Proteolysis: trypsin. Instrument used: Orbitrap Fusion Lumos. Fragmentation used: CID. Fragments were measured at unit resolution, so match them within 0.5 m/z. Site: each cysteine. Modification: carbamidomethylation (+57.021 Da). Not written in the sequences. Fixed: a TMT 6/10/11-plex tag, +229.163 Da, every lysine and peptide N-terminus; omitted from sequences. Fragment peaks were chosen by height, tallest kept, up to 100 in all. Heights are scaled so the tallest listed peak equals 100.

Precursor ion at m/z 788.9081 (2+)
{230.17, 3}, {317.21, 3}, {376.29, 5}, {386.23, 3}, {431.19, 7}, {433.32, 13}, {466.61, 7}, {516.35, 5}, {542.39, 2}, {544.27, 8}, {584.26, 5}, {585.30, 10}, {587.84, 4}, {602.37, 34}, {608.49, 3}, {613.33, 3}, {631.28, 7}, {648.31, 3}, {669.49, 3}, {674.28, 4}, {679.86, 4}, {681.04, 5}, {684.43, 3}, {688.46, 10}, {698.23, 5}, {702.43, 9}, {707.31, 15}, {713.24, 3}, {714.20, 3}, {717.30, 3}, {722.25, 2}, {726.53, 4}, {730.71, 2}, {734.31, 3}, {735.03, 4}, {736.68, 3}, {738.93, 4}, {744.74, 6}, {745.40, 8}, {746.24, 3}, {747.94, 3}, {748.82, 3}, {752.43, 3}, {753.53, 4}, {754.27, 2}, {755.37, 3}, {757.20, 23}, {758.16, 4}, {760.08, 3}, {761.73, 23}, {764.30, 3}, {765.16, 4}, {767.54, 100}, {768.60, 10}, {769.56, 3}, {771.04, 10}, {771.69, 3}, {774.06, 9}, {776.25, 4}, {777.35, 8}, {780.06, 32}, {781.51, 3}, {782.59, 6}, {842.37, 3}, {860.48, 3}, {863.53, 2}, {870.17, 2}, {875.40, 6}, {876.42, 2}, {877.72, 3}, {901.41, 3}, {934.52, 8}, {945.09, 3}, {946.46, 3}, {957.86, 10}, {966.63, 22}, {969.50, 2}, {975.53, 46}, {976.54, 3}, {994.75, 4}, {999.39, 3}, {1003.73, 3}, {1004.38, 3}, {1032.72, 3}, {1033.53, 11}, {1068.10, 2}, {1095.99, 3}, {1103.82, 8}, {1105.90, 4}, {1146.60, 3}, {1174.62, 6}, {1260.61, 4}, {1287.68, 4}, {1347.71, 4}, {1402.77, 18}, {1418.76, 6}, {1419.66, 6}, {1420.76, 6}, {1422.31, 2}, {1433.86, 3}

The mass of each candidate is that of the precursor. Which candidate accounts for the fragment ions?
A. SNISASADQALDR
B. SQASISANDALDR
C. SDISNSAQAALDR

SNISASADQALDR, labeled A.

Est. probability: 99%
What each peak is: 317.21: b1, 431.19: b2, 516.35: a3, 544.27: b3, 585.30: y5-NH3, 602.37: y5, 613.33: b4-H2O, 684.43: b5-H2O, 702.43: b5, 717.30: y6, 780.06: p-H2O 2+, 860.48: b7, 875.40: y8, 876.42: y8 isotope, 946.46: y9, 975.53: b8, 976.54: b8 isotope, 1033.53: y10, 1174.62: b10, 1260.61: y12, 1287.68: b11, 1402.77: b12